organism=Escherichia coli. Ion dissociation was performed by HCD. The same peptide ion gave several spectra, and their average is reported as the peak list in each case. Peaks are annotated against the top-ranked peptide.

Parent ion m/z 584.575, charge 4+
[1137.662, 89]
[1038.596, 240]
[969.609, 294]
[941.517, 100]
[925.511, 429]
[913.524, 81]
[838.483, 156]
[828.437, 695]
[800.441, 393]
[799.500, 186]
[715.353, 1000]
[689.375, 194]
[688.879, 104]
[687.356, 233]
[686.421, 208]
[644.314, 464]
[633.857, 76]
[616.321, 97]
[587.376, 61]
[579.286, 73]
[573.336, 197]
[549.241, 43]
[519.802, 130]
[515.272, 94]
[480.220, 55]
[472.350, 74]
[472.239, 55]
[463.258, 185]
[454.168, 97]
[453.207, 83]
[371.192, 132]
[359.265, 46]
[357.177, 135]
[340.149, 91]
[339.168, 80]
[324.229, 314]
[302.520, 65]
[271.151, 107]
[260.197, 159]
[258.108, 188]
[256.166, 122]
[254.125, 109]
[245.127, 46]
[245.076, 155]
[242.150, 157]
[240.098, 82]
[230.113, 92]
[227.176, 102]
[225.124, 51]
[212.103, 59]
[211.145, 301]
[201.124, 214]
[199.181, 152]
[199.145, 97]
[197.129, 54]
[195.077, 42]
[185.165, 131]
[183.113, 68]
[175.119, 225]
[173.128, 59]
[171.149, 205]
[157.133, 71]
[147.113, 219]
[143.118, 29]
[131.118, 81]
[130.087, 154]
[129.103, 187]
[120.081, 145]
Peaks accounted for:
147.113 → y1+
260.197 → y2+
359.265 → y3+
472.350 → y4+
587.376 → y5+
242.150 → y6+++
838.483 → y8+
925.511 → y9+
463.258 → y9++
1038.596 → y10+
519.802 → y10++
1137.662 → y11+
633.857 → y12++
271.151 → b2+
515.272 → b4+
644.314 → b5+
715.353 → b6+
828.437 → b7+
941.517 → b8+
129.103 → y1-H2O+
130.087 → y1-NH3+
688.879 → y13-H2O++
689.375 → y13-NH3++
254.125 → b2-NH3+
616.321 → a5+
687.356 → a6+
800.441 → a7+
913.524 → a8+
173.128 → internal-IS-CO
183.113 → internal-IS-H2O
199.181 → internal-II-CO
201.124 → internal-IS
227.176 → internal-II
230.113 → internal-QE-CO
240.098 → internal-QE-H2O
245.127 → internal-PF
258.108 → internal-QE
339.168 → internal-QEV-H2O
357.177 → internal-QEV
371.192 → internal-IQE
120.081 → immonium F
Assignment: NRPFEAIIQEVISGGHDLVLK
Reliability: near certain, 99%
PTMs: none
Chemical formula: C105H171N29O31
Share of listed intensity explained: 69%
Backbone bonds with an ion: 17 of 20
Species: Escherichia coli
Residues the ladder does not order: N1-R2, P3-F4